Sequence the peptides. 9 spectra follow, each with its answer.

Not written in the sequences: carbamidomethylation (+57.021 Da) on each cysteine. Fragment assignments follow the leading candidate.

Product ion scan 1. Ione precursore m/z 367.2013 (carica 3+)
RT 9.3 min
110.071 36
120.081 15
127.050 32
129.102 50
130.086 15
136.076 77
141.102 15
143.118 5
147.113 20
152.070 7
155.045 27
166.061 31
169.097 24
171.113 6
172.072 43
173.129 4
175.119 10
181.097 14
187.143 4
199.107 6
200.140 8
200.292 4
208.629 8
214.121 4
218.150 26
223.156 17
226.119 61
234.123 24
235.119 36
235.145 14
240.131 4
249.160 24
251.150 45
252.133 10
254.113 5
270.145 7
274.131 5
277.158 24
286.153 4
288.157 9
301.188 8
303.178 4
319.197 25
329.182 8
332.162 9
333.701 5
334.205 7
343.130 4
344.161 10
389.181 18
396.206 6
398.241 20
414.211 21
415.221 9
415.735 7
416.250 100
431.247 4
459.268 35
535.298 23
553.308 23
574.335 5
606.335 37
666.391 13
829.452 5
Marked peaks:
y1 +K 147.11
y2 +A 218.15
y3 +T 319.20
y4 +P 416.25
y4^2 208.63
y5 +H 553.31
y5^2 277.16
y6 +I 666.39
y6^2 333.70
y7 +Y 829.45
b2 +GN 172.07
y1-H2O 129.10
y1-NH3 130.09
y2-H2O 200.14
y3-H2O 301.19
y4-H2O 398.24
y5-H2O 535.30
b2-NH3 155.05
b3-NH3 254.11
internal-PT-CO 171.11
internal-PT-H2O 181.10
internal-PT 199.11
internal-IH-CO 223.16
internal-HP 235.12
internal-IH 251.15
internal-PTA-H2O 252.13
internal-PTA 270.15
internal-YIH 414.21
Imm-H 110.07
Imm-Y 136.08
Best candidate: GNVYIHPTAK - almost certain

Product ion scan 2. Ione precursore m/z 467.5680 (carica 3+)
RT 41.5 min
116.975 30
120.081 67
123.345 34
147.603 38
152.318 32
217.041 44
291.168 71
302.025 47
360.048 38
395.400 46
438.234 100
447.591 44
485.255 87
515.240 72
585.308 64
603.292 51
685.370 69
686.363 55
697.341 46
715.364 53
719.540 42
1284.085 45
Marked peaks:
y3 +SGK 291.17
y4 +F 438.23
y5 +F 585.31
y6 +T 686.36
b4 515.24
b6 +VT 715.36
b6-H2O 697.34
Imm-F 120.08
Best candidate: GWRDVTTFFSGK - highly likely

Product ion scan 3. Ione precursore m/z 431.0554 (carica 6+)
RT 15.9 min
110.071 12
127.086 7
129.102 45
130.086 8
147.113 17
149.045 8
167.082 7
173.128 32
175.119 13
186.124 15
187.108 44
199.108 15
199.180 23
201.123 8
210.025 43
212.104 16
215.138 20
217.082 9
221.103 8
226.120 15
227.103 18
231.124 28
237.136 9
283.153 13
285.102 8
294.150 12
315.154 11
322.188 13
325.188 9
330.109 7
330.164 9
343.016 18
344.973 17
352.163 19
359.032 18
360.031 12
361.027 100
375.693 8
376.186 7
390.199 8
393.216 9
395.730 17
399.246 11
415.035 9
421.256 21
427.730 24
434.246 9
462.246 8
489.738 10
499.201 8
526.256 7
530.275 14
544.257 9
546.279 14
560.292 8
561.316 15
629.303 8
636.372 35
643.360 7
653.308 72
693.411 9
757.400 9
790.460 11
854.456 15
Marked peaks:
y1 +K 147.11
y2 +M[Oxidation] 294.15
y3 +V 393.22
y4 +H 530.28
y5 +L 643.36
y5^2 322.19
y6 +N 757.40
y7 +P 854.46
y7^2 427.73
b3 +DVH 352.16
b4 +M[Oxidation] 499.20
b9^2 544.26
y1-H2O 129.10
y1-NH3 130.09
y3-NH3 376.19
y7-CH4SO 790.46
y7-CH4SO^2 395.73
a2 187.11
internal-PNL 325.19
internal-PNLH 462.25
internal-PNLHV 561.32
Imm-H 110.07
Best candidate: DVHM[Oxidation]PKHPELADKNVPNLHVM[Oxidation]K - highly likely

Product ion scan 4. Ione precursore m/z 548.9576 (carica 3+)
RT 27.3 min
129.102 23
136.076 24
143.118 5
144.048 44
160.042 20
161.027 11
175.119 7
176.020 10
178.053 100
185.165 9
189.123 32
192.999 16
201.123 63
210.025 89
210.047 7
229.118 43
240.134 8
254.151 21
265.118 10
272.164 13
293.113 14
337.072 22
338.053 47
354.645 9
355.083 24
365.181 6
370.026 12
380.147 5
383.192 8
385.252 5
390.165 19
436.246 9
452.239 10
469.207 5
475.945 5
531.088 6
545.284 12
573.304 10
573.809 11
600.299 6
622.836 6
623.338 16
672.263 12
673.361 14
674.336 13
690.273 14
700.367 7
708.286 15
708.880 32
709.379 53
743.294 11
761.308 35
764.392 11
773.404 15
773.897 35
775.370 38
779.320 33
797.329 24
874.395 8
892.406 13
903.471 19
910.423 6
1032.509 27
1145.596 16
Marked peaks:
y1 +R 175.12
y4 +SWP 545.28
y5 +E 674.34
y6 +T 775.37
y7 +K 903.47
y7^2 452.24
y8 +E 1032.51
y9 +I 1145.60
y9^2 573.30
y10^2 +V 622.84
y11^2 +T 673.36
y12^2 +A 708.88
y13^2 +E 773.40
b2 +VE 229.12
y12-NH3^2 700.37
y13-H2O^2 764.39
b4-H2O 383.19
a2 201.12
a3 272.16
y9^2 13C 573.81
y12^2 13C 709.38
Best candidate: VEATVIEKTESWPR - almost certain

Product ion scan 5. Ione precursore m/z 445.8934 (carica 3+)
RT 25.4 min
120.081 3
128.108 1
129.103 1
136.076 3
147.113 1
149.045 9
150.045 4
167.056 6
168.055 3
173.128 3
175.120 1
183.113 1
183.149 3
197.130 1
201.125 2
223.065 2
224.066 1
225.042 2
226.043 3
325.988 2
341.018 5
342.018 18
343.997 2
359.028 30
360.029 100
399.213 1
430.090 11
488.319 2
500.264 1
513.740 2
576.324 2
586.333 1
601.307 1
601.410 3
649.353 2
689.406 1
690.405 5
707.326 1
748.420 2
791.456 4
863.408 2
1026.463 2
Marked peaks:
y1 +R 175.12
y3 +HS 399.21
y4 +T 500.26
y5 +T 601.31
y7 +DF 863.41
y8 +Y 1026.46
y8^2 513.74
b2 +VP 197.13
Imm-F 120.08
Imm-Y 136.08
Best candidate: VPIYDFTTHSR - highly likely

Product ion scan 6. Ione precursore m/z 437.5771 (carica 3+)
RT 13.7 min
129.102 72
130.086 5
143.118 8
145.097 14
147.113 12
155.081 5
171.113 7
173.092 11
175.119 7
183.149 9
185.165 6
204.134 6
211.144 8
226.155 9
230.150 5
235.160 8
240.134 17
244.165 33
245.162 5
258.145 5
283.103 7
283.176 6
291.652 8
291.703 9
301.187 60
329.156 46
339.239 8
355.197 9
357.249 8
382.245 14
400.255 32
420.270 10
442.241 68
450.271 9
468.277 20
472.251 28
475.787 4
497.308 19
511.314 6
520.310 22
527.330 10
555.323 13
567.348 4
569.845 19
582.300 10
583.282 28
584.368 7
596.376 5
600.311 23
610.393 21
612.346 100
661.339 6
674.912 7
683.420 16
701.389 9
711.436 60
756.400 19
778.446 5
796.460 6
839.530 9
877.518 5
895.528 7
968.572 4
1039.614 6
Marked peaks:
y1 +K 147.11
y2 +G 204.13
y3 +P 301.19
y5 +GN 472.25
y6 +Q 600.31
y8 +GV 756.40
b3 +RGD 329.16
b4 +I 442.24
b5 +I 555.32
b6 +G 612.35
y1-H2O 129.10
y1-NH3 130.09
y3-H2O 283.18
y6-NH3 583.28
a5 527.33
Best candidate: RGDIIGVQGNPGK - almost certain

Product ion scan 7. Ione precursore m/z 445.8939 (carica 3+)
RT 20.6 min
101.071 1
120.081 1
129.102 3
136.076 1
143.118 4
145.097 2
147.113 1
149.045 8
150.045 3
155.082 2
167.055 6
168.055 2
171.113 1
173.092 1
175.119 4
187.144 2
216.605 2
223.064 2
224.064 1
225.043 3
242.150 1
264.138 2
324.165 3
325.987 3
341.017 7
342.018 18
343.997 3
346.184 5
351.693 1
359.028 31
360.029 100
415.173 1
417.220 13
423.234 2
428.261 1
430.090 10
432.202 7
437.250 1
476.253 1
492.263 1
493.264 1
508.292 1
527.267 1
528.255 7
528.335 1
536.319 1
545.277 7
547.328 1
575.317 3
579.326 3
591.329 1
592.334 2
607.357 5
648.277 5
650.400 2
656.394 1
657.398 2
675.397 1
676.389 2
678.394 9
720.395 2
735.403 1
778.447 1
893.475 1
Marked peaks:
y1 +R 175.12
y3 +PC 432.20
y3^2 216.61
y5 +SE 648.28
b4 476.25
b5 +V 575.32
y3-NH3 415.17
b9-H2O^2 492.26
a5 547.33
Imm-F 120.08
Best candidate: KFEAVLSEPCR - highly likely

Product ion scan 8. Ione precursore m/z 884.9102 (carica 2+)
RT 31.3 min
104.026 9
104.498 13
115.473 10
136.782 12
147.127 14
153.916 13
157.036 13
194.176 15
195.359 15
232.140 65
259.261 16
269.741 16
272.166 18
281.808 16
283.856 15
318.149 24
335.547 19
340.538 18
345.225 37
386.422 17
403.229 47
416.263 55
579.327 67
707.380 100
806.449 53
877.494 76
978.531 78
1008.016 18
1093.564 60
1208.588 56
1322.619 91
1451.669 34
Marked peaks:
y2 +GR 232.14
y3 +I 345.23
y4 +A 416.26
y5 +Y 579.33
y6 +Q 707.38
y7 +V 806.45
y8 +A 877.49
y9 +T 978.53
y10 +D 1093.56
y11 +D 1208.59
y12 +N 1322.62
y13 +E 1451.67
b3 +LGM[Oxidation] 318.15
Best candidate: LGM[Oxidation]ENDDTAVQYAIGR - almost certain

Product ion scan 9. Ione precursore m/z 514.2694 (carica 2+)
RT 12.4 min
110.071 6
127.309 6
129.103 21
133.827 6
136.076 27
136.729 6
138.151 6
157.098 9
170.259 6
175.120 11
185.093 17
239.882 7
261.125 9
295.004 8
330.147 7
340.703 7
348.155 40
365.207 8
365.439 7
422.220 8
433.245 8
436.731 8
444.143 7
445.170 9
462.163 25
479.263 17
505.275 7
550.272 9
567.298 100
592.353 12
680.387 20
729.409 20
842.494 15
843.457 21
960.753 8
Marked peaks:
y1 +R 175.12
y5 567.30
y6 +L 680.39
y7 +Y 843.46
y7^2 422.22
b2 +SP 185.09
b3 +Y 348.16
y3-H2O 365.21
y5-NH3 550.27
b3-H2O 330.15
a2 157.10
internal-PY 261.13
Imm-H 110.07
Imm-Y 136.08
Best candidate: SPYLPSAHR - almost certain

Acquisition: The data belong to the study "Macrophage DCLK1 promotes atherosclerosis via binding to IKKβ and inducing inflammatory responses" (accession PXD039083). The biological source of the sample is Homo sapiens. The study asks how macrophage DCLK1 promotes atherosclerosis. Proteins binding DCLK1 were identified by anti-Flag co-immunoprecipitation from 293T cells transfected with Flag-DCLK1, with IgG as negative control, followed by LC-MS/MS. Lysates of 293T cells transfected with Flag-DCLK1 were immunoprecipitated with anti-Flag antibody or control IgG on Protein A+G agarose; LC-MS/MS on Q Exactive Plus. The sample: strain: HEK293T; material: cell lysate immunoprecipitate; genotype: Flag-DCLK1 overexpression; extract: co-immunoprecipitation. Cleaved with trypsin. Precursors were fragmented using HCD; instrument: Q Exactive Plus.